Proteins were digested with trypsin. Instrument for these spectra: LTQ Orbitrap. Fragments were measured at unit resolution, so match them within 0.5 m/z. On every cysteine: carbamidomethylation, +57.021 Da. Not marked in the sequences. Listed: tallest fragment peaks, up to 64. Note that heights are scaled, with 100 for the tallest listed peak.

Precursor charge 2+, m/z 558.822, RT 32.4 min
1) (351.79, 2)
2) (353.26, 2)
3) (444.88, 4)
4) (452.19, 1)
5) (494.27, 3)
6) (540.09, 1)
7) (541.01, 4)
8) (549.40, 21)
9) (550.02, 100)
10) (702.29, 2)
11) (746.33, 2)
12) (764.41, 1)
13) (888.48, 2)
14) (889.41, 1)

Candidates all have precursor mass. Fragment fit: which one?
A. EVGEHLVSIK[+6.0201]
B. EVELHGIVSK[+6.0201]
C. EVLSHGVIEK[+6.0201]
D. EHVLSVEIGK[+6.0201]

Option A, EVGEHLVSIK[+6.0201]. How many b and y ions does each candidate match? 8 for A, 4 for B, 3 for C and 2 for D.

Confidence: 99%
Peak labels:
| m/z | ion |
|---|---|
| 353.26 | y(3) |
| 444.88 | y(8)++ |
| 452.19 | y(4) |
| 494.27 | y(9)++ |
| 550.02 | p-H2O++ |
| 702.29 | y(6) |
| 746.33 | b(7)-H2O |
| 764.41 | b(7) |
| 888.48 | y(8) |
| 889.41 | y(8) 13C |